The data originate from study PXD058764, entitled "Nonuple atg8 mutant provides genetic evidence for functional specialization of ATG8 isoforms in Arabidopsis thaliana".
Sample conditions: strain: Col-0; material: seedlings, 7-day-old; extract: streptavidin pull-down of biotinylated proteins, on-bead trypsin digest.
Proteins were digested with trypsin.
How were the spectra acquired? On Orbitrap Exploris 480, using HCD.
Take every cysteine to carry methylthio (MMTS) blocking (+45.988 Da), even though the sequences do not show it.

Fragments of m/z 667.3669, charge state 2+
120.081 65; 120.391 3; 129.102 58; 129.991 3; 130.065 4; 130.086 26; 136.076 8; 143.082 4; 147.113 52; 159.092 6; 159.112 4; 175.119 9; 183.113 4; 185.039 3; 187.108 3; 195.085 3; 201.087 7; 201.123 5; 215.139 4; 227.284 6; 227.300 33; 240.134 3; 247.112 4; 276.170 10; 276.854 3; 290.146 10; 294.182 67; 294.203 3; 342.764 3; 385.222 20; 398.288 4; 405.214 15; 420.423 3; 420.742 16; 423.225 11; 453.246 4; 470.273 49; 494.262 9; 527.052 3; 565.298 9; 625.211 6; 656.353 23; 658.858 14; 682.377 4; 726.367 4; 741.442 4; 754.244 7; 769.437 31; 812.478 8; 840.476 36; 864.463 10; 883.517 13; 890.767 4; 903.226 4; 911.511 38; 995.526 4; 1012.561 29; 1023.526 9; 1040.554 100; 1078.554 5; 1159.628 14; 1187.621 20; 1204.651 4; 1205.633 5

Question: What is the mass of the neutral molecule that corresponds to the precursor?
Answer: Taking the proton mass 1.00728 off the m/z and then multiplying by 2 gives 1332.719 Da.

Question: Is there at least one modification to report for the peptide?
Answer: None.

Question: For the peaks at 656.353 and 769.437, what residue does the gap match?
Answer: Between the peaks lies a gap of 113.084, matching leucine or isoleucine (L/I), for which the residue mass is 113.084.

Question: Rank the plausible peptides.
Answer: RVVDWLAAEFK - near certain, 99%

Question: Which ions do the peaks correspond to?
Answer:
147.113  y1
294.182  y2
423.225  y3
494.262  y4
565.298  y5
864.463  y7
1078.554  y9
470.273  b4
656.353  b5
769.437  b6
385.222  b6^2+
840.476  b7
420.742  b7^2+
911.511  b8
1040.554  b9
1187.621  b10
129.102  y1-H2O
130.086  y1-NH3
276.170  y2-H2O
405.214  y3-H2O
453.246  b4-NH3
1023.526  b9-NH3
741.442  a6
812.478  a7
883.517  a8
1012.561  a9
1159.628  a10
658.858  p-NH3^2+
143.082  int(AA)
201.087  int(AE)
120.081  imm. F
159.092  imm. W

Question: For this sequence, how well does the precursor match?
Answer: The theoretical m/z is 667.3668, which gives an error of +0.2 ppm.